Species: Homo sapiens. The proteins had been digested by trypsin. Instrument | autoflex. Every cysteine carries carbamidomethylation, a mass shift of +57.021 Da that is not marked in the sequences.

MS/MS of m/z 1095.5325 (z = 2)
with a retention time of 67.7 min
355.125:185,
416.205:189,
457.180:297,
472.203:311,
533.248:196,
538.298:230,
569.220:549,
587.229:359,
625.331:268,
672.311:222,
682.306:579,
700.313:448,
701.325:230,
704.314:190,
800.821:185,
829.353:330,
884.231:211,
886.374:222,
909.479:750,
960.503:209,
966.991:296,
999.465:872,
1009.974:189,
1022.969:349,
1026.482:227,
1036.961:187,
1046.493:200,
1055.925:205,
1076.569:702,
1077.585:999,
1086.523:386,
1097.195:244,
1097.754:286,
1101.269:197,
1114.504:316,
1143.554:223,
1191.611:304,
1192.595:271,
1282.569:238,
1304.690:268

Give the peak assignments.
b9 (999.465), y18++ (909.479), y11 (1076.569), b6-H2O (682.306), b5-H2O (569.220), b6 (700.313), p-H2O++ (1086.523), b5 (587.229), b7 (829.353), b10 (1114.504), b4 (472.203), y12 (1191.611), y6 (625.331), y13 (1304.690), b12 (1282.569), y5 (538.298), b8 (886.374), b3-H2O (355.125)

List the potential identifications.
{"EENVDIEGLDPAPSVSALTPH": "99%"}

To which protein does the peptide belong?
Vacuolar protein sorting-associated protein 72 homolog (VPS72, Q15906), residues 229 to 249.

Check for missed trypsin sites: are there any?
No site was missed.

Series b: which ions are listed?
b4, b5, b6, b7, b8, b9, b10 and b12.

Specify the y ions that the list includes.
y5, y6, y11, y12, y13 and y18.